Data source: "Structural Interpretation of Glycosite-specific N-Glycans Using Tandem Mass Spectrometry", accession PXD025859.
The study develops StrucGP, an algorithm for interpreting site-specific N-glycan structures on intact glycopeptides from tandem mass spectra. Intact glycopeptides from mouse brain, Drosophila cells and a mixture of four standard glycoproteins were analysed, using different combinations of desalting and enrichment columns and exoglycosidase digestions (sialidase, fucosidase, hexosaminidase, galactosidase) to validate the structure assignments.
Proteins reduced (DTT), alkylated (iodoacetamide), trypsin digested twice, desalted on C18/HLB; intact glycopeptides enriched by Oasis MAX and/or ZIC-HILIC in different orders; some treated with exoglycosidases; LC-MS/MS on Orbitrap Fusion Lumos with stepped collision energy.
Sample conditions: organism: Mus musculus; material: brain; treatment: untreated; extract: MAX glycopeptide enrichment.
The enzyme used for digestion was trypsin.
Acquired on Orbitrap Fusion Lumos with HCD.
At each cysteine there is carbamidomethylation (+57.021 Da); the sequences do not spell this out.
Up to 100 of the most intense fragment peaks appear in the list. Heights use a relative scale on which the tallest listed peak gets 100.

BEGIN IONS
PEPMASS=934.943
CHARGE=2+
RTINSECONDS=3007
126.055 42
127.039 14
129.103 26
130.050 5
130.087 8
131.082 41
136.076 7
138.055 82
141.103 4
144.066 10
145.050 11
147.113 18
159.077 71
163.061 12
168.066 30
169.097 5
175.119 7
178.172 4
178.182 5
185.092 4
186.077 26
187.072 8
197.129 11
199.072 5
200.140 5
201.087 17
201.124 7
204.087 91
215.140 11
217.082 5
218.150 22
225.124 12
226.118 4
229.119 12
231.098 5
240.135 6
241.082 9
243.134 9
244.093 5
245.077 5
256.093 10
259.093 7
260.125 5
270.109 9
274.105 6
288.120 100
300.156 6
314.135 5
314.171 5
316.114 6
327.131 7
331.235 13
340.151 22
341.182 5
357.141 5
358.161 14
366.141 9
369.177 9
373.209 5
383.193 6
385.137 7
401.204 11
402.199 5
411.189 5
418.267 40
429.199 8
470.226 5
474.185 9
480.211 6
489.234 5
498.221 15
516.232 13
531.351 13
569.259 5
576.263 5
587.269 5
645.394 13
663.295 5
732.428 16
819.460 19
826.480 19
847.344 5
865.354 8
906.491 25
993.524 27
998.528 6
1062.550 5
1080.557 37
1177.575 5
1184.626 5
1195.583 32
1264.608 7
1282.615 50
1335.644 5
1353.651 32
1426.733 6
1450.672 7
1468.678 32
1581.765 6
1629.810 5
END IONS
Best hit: SAELDASDSSSSSNLSLAK
Est. probability: 99%
Mods: none
Elemental formula: C74H125N21O35
Calculated monoisotopic mass: 1867.8647 Da
Matched intensity: 62%
Backbone bonds with an ion: 17 of 18
Residues whose order the peaks leave open: S1-A2
Fragment assignments: 129.103: y1-H2O, 130.087: y1-NH3, 131.082: a2, 147.113: y1, 159.077: b2, 187.072: int(DA), 200.140: y2-H2O, 201.087: int(AE), 201.124: y2-NH3, 215.140: int(EL-CO), 218.150: y2, 225.124: int(EL-H2O), 229.119: int(LD), 243.134: int(EL), 256.093: int(DAS-H2O), 260.125: a3, 270.109: b3-H2O, 274.105: int(DAS), 288.120: b3, 300.156: int(LDA), 314.171: int(AEL), 331.235: y3, 340.151: int(ELD-H2O), 358.161: int(ELD), 373.209: a4, 383.193: b4-H2O, 401.204: b4, 402.199: int(SSNL), 418.267: y4, 429.199: int(AELD), 498.221: b5-H2O, 516.232: b5, 531.351: y5, 569.259: b6-H2O, 587.269: b6, 645.394: y6, 732.428: y7, 819.460: y8, 906.491: y9, 993.524: y10, 1062.550: y11-H2O, 1080.557: y11, 1177.575: y12-H2O, 1195.583: y12, 1264.608: y13-H2O, 1282.615: y13, 1335.644: y14-H2O, 1353.651: y14, 1450.672: y15-H2O, 1468.678: y15, 1581.765: y16